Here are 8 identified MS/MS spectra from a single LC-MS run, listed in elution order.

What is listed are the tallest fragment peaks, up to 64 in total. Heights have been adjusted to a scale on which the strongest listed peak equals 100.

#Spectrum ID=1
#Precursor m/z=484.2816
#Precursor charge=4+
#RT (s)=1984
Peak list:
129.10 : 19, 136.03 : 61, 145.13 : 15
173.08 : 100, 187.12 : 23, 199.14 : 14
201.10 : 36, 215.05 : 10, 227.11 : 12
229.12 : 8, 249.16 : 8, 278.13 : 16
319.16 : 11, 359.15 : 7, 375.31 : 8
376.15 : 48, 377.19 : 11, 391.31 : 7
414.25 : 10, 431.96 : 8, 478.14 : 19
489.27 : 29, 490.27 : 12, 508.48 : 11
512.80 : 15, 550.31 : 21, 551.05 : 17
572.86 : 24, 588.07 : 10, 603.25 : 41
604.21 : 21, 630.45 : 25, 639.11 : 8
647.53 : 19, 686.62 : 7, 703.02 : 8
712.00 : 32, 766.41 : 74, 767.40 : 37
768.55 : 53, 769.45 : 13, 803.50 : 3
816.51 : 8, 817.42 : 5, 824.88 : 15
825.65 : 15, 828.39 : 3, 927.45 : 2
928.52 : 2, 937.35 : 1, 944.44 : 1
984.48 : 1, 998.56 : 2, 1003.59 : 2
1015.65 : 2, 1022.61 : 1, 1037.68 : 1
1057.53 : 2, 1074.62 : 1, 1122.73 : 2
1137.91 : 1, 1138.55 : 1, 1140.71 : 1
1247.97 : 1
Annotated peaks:
414.25,y4
928.52,y8
1057.53,y9
647.53,y11²⁺
431.96,y11³⁺
712.00,y12²⁺
768.55,y13²⁺
512.80,y13³⁺
824.88,y14²⁺
588.07,y15³⁺
173.08,b2
129.10,y1-H2O
703.02,y12-H2O²⁺
572.86,b10-H2O²⁺
145.13,a2
Assignment: ATLLLEHVERKETPGLK
P(correct): 0.98
Not ruled out: nothing close

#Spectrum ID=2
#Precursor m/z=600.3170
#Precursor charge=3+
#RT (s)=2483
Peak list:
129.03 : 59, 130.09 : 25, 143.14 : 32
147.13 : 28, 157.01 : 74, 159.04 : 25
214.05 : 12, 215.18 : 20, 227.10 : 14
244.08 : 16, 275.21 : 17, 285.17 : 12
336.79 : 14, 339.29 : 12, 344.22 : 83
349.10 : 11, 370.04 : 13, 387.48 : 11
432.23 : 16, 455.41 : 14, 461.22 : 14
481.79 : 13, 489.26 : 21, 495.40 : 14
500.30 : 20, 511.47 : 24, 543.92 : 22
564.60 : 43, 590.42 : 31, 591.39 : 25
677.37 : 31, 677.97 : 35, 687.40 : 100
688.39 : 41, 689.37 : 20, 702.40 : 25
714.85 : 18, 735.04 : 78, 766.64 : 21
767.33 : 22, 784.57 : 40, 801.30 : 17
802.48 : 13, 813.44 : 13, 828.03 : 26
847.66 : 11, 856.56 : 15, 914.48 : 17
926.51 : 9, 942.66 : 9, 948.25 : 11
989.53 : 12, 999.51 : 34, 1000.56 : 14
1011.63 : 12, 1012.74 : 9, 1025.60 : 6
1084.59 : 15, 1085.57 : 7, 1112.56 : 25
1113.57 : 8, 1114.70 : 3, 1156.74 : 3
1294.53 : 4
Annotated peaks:
489.26,y4
590.42,y5
687.40,y6
344.22,y6²⁺
914.48,y9
1011.63,y10
677.37,y13²⁺
735.04,y14²⁺
784.57,y15²⁺
828.03,y16²⁺
856.56,y17²⁺
999.51,b11
500.30,b11²⁺
1112.56,b12
847.66,y17-H2O²⁺
214.05,b3-H2O
688.39,y6 13C
1000.56,b11 13C
1012.74,y10 13C
1113.57,b12 13C
Assignment: SGSVDSRVPGGLPTSNLR
P(correct): 0.99
Not ruled out: nothing close

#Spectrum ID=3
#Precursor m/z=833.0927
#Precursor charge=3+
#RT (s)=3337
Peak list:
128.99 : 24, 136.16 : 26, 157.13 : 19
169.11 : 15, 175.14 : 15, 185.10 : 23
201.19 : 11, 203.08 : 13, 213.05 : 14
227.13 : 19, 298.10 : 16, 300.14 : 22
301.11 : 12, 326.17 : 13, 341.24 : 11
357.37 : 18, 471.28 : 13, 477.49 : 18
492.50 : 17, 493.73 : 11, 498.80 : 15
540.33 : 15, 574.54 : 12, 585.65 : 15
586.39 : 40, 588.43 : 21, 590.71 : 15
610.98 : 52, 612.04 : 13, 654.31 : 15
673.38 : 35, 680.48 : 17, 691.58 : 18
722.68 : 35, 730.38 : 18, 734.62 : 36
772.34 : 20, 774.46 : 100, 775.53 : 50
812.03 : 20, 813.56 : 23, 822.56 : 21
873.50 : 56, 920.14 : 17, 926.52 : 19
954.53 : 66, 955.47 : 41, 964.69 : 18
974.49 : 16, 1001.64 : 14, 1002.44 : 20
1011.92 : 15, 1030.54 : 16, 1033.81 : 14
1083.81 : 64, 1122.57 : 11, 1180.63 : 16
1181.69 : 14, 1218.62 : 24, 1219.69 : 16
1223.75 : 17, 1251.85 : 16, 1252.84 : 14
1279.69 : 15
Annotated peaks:
175.14,y1
586.39,y5
673.38,y6
774.46,y7
873.50,y8
1001.64,y9
1218.62,y11
772.34,y14²⁺
201.19,b2
954.53,b10
1180.63,b12
590.71,b12²⁺
1279.69,b13
157.13,y1-H2O
471.28,y4-H2O
926.52,a10
357.37,b7²⁺ or b3
775.53,y7 13C
955.47,b10 13C
1181.69,b12 13C
1219.69,y11 13C
Assignment: LSRPGMALGAPEVCNQVTSPQSVR
P(correct): 0.99
Not ruled out: nothing close

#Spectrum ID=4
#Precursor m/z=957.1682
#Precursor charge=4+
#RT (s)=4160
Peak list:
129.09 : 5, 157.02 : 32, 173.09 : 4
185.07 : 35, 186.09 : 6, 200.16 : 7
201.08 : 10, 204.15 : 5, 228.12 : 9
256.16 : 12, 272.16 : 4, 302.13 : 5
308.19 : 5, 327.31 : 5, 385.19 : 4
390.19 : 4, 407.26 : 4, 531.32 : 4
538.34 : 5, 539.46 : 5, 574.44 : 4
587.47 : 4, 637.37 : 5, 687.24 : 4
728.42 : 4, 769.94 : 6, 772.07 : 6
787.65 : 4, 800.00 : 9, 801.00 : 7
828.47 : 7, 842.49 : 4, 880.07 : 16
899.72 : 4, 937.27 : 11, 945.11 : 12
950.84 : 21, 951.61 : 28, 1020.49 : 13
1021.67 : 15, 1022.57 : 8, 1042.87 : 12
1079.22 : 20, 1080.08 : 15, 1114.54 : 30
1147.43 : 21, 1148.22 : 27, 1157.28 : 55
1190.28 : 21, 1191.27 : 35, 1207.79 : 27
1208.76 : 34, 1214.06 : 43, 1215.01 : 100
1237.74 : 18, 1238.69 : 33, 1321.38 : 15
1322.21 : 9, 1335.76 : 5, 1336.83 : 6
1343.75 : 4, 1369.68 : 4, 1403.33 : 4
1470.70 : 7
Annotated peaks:
204.15,y2
390.19,y3
637.37,y6
800.00,y15²⁺
828.47,y16²⁺
880.07,y17²⁺
1021.67,y20²⁺
1079.22,y21²⁺
1336.83,y26²⁺
1470.70,y28²⁺
1042.87,y30³⁺
1148.22,y33³⁺
1215.01,y35³⁺
1238.69,y36³⁺
185.07,b2
256.16,b3
385.19,b4
1114.54,b22²⁺
129.09,y1-H2O
937.27,y9-NH3
157.02,a2
228.12,a3
1191.27,y34³⁺ or y23-H2O²⁺
Assignment: LAAETSQGQHMGTDELDGLLCGETNGKDTESSGCWGK
P(correct): 0.90
Not ruled out: nothing close

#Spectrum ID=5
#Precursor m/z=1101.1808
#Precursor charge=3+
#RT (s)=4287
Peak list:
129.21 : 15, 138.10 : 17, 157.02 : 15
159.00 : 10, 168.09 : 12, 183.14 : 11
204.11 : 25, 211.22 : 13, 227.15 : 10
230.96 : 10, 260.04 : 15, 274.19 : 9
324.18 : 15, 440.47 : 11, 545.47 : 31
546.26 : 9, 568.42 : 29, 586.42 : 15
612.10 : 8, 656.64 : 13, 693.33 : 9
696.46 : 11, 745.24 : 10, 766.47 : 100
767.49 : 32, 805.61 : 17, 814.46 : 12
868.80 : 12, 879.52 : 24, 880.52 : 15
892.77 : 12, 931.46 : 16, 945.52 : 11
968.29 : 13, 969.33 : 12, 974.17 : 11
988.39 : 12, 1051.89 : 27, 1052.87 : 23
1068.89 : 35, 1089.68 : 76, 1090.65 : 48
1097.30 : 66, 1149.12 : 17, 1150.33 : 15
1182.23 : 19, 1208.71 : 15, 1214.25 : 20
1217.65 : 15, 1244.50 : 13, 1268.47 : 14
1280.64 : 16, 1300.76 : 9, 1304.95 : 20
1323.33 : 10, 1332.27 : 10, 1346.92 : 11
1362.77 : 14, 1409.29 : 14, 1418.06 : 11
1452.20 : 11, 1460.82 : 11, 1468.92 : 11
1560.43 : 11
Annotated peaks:
568.42,y6
766.47,y8
879.52,y9
440.47,y9²⁺
1089.68,y11
545.47,y11²⁺
1217.65,y12
1346.92,y13
260.04,b2
693.33,b6
1268.47,b23²⁺
767.49,y8 13C
880.52,y9 13C
1090.65,y11 13C
Assignment: MQASKFPEEGGFGDEDETEQPLLPTPGAAPR
P(correct): 0.90
Not ruled out: nothing close

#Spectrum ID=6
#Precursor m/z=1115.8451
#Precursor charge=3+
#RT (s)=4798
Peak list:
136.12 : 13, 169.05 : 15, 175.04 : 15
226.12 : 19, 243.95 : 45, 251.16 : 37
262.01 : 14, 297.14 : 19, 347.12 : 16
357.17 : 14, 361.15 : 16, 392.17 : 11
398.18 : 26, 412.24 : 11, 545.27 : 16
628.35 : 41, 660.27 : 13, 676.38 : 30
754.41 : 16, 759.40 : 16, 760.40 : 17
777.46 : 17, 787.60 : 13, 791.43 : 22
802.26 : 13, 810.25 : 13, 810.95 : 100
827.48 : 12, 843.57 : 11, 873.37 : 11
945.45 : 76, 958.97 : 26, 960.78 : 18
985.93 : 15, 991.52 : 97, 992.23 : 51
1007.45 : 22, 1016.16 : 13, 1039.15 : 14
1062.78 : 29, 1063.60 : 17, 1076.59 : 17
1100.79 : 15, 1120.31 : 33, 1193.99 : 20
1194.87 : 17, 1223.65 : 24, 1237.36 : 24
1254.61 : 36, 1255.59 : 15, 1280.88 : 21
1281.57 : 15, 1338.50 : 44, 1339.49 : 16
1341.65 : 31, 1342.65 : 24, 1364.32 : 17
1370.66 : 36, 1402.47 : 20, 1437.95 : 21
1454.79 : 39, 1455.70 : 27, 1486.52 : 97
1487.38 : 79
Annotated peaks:
1062.78,y19²⁺
1120.31,y20²⁺
1193.99,y21²⁺
1237.36,y22²⁺
1280.88,y23²⁺
1338.50,y24²⁺
1402.47,y25²⁺
1437.95,y26²⁺
958.97,y26³⁺
1486.52,y27²⁺
991.52,y27³⁺
262.01,b3
873.37,b9
357.17,b4-H2O
347.12,a4
175.04,y1 or b2
136.12,Y immonium
Assignment: SSSIPAQDSSFDLYDDAQLCGSATSLEERPR
P(correct): 0.90
Not ruled out: nothing close

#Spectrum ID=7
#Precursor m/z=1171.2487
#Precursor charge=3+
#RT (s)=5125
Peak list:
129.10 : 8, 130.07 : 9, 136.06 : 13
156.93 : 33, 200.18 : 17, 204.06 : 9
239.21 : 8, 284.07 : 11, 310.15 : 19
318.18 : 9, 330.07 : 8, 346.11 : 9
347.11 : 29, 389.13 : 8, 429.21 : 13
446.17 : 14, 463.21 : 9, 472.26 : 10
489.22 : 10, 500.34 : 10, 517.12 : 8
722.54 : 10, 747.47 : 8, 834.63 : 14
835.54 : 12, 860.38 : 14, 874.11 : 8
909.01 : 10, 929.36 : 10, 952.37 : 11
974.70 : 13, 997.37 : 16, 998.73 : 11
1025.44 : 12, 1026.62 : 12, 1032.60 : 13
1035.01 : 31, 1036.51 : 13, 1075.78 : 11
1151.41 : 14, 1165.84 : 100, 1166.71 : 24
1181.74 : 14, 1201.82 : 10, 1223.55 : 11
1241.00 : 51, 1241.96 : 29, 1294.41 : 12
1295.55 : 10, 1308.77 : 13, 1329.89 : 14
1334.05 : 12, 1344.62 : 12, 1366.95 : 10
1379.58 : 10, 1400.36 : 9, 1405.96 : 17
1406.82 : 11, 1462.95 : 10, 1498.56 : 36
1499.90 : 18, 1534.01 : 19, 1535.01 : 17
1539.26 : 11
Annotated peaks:
310.15,y2
1151.41,y9
1025.44,y17²⁺
1241.00,y21²⁺
1334.05,y23²⁺
1405.96,y25²⁺
1498.56,y28²⁺
1534.01,y29²⁺
200.18,b2
347.11,b3
446.17,b4
517.12,b5
1032.60,b12
1035.01,b30³⁺
129.10,y1-H2O
130.07,y1-NH3
330.07,b3-NH3
429.21,b4-NH3
489.22,a5
136.06,Y immonium
Assignment: QAFVAGGAGSGEPPHVPHHISDVLSDITYYVYK
P(correct): 0.90
Not ruled out: nothing close

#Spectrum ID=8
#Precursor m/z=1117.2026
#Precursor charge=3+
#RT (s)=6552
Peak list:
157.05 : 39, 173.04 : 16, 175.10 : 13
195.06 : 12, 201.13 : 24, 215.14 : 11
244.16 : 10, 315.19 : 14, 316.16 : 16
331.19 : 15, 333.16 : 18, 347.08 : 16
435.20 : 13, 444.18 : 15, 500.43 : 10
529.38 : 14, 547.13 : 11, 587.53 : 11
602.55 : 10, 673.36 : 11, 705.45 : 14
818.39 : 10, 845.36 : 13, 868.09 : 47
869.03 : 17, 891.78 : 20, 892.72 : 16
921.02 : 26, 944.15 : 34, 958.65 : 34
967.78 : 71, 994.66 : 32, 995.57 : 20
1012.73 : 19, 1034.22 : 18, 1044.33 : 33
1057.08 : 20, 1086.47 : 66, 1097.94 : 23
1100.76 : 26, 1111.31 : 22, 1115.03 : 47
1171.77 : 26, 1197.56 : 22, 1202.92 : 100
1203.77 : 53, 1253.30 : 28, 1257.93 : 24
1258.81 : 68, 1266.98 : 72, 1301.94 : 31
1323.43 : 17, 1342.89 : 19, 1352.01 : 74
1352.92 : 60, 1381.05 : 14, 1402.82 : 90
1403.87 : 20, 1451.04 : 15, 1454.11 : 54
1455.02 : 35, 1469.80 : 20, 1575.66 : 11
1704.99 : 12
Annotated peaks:
175.10,y1
435.20,y3
331.19,y5²⁺
1197.56,y11
1469.80,y15
921.02,y18²⁺
994.66,y19²⁺
1044.33,y20²⁺
1100.76,y21²⁺
1202.92,y23²⁺
1266.98,y24²⁺
1323.43,y25²⁺
1352.01,y26²⁺
1454.11,y28²⁺
1575.66,y30²⁺
201.13,b2
316.16,b3
444.18,b4
547.13,b5
705.45,b7
818.39,b8
1301.94,b26²⁺
157.05,y1-H2O
1342.89,y26-H2O²⁺
173.04,a2
1111.31,p-H2O³⁺
Assignment: LSDQCTGLQGFLVFHSFGGGTGSGFTSLLMER
P(correct): 0.99
Not ruled out: nothing close

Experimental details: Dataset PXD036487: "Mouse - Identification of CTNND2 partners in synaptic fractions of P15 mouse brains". Sample from Mus musculus. Sample details: strain: Swiss; material: brain synaptic membrane fraction; time: postnatal day 15. Peptides were generated by digestion with trypsin. Instrument and fragmentation method: Orbitrap Fusion, HCD. Fragment masses are of low resolution, good to about 0.5 m/z.